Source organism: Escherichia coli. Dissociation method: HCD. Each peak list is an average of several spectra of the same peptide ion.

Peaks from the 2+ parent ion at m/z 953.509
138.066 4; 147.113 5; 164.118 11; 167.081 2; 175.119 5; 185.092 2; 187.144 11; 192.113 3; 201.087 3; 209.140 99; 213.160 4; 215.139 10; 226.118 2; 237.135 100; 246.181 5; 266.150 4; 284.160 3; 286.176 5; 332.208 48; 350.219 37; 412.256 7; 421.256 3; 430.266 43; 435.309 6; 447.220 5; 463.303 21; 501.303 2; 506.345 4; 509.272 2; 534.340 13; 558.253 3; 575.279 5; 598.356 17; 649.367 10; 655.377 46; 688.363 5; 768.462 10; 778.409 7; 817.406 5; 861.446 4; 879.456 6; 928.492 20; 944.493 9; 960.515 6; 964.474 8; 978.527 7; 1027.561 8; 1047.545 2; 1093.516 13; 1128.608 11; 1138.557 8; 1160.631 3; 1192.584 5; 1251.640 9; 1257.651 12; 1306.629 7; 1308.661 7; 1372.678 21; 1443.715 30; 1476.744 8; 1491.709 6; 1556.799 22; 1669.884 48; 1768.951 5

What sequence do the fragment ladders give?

Taking the precursor at m/z 953.509 with its charge of 2+, we get a neutral mass of 1905.003 Da.

The y series is read from the C-terminus and starts from water plus a proton (19.018):
y1 147.113: +128.095 = K
y2 246.181: +99.068 = V
y4 430.266: +184.085 = tentatively P + S, order unknown
y5 501.303: +71.037 = A
y6 598.356: +97.053 = P
y7 655.377: +57.021 = G
y8 768.462: +113.085 = L/I
y ion 928.492: +160.030 = tentatively C + G, order unknown
y ion 1027.561: +99.069 = V
y ion 1128.608: +101.047 = T
y ion 1257.651: +129.043 = E
y ion 1372.678: +115.027 = D
y ion 1443.715: +71.037 = A
y ion 1556.799: +113.084 = L/I
y ion 1669.884: +113.085 = L/I
y ion 1768.951: +99.067 = V
Intact peptide (MH+) less the final y ion: 137.06 = H

From a start of one proton (1.007), the b ions read from the N-terminal end:
b2 237.135: +236.128 = tentatively H + V, order unknown
b3 350.219: +113.084 = L/I
b4 463.303: +113.084 = L/I
b5 534.340: +71.037 = A
b6 649.367: +115.027 = D
b7 778.409: +129.042 = E
b8 879.456: +101.047 = T
b9 978.527: +99.071 = V
b ion 1138.557: +160.030 = tentatively C + G, order unknown
b ion 1251.640: +113.083 = L/I
b ion 1308.661: +57.021 = G
b ion 1476.744: +168.083 = tentatively A + P, order unknown

That gives HVLLADETV[160.030 Da]LGPA[184.085 Da]VK; these steps do not settle the rest. I and L are not distinguished.

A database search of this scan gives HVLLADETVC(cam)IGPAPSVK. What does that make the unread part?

160.030 Da is C(cam), whose residues add up to 160.031.
184.085 Da is PS, whose residues add up to 184.085.
Its calculated mass is 1905.003 Da, and the precursor gives 1905.003.

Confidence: 0.99
Ion assignments:
ion	m/z
y1	147.113
internal-PS-18	167.081
internal-PS	185.092
a2	209.140
internal-VL	213.160
internal-GPA	226.118
b2	237.135
y2	246.181
internal-PAP	266.150
internal-PSV	284.160
b3-18	332.208
b3	350.219
y4-18	412.256
y4	430.266
a4	435.309
b4	463.303
y5	501.303
a5	506.345
b5	534.340
y6	598.356
b6	649.367
y7	655.377
y8	768.462
b7	778.409
b8-18	861.446
b8	879.456
y9	928.492
b9-18	960.515
b9	978.527
y10	1027.561
y11	1128.608
b10	1138.557
b11	1251.640
y12	1257.651
b12	1308.661
y13	1372.678
y14	1443.715
b14	1476.744
y15	1556.799
y16	1669.884
y17	1768.951